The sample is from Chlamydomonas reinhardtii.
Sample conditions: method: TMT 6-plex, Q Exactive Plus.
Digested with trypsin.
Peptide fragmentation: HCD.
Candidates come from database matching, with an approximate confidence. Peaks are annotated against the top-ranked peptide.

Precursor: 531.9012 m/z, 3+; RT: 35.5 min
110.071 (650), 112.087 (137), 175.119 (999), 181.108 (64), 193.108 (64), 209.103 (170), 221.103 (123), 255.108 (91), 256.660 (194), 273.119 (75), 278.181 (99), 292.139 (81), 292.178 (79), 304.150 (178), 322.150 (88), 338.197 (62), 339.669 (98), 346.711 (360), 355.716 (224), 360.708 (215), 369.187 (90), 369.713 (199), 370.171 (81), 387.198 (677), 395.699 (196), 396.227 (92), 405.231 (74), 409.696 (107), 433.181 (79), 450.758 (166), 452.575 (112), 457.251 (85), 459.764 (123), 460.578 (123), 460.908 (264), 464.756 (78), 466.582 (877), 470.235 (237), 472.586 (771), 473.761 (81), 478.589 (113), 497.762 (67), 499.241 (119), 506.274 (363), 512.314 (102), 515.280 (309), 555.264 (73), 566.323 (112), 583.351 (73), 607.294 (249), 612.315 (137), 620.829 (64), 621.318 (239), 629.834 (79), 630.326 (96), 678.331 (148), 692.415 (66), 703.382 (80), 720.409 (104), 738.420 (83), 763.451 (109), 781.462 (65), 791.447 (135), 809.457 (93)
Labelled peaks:
y1: 175.119
y3: 387.198
b5^2+: 409.696
y2-NH3: 273.119
y3-H2O: 369.187
y3-NH3: 370.171
y4-H3PO4: 470.235
y5-H3PO4: 607.294
y5-H3PO4^2+: 304.150
y6-H3PO4: 678.331
y6-H3PO4^2+: 339.669
b3-H3PO4: 512.314
b3-H3PO4^2+: 256.660
b4-H3PO4: 583.351
b4-H3PO4^2+: 292.178
b5-H3PO4: 720.409
b5-H3PO4^2+: 360.708
b6-H3PO4: 791.447
b6-H3PO4^2+: 396.227
b7-H3PO4^2+: 464.756
b8-H3PO4^2+: 555.264
precursor-H3PO4^3+: 499.241
internal AH-CO: 181.108
internal AH: 209.103
imm. H: 110.071
imm. R-NH3: 112.087
Leading candidate: [+229.1629]-RGS[+79.9663]AHAHT[+79.9663]PDR (0.99)
Modified residues: a TMT 6/10/11-plex tag on the N-terminus, phosphorylation on S3 and phosphorylation on T8
Mass error: +0.3 ppm
Explained intensity: 45%
Cleavages seen: 3 of 10
Stretches of unproven order: R1-H5, A6-T8, P9-D10